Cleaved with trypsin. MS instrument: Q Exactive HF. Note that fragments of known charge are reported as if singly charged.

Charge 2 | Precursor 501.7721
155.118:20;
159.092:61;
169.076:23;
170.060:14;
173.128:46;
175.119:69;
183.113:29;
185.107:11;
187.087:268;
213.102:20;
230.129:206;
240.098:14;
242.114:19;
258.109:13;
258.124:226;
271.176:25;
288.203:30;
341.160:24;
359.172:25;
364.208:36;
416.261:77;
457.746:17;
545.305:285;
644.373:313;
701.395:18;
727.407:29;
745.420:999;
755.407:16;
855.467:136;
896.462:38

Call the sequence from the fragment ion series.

From precursor m/z 501.7721 and charge 2+, the neutral mass comes to 1001.530 Da.

Take water plus a proton (19.018) as the start and read the y series from the C-terminus:
y1 175.119: +156.101 = R
y2 288.203: +113.084 = L/I
y3 416.261: +128.058 = Q
y4 545.305: +129.044 = E
y5 644.373: +99.068 = V
y6 745.420: +101.047 = T
Step from the last y ion to MH+: 257.12 = tentatively A + W, or E + Q, order unknown

For the b series, read from the N-terminus and start from a proton (1.007):
b2 258.124: +257.117 = tentatively A + W, or E + Q, order unknown
b3 359.172: +101.048 = T

Result: [257.117 Da]TVEQLR, incomplete where a mass is shown. Mass does not tell L from I, so L stands for either.

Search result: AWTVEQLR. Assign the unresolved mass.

The gap of 257.117 is AW, calculated 257.116.
The peptide's calculated mass is 1001.529 Da.

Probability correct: 0.99
Annotation:
159.092: immonium W
175.119: y(1)
230.129: a(2)
240.098: internal-EQ-H2O
258.109: internal-EQ
258.124: b(2)
271.176: y(2)-NH3
288.203: y(2)
341.160: b(3)-H2O
359.172: b(3)
364.208: y(6)-H2O^2
416.261: y(3)
545.305: y(4)
644.373: y(5)
727.407: y(6)-H2O
745.420: y(6)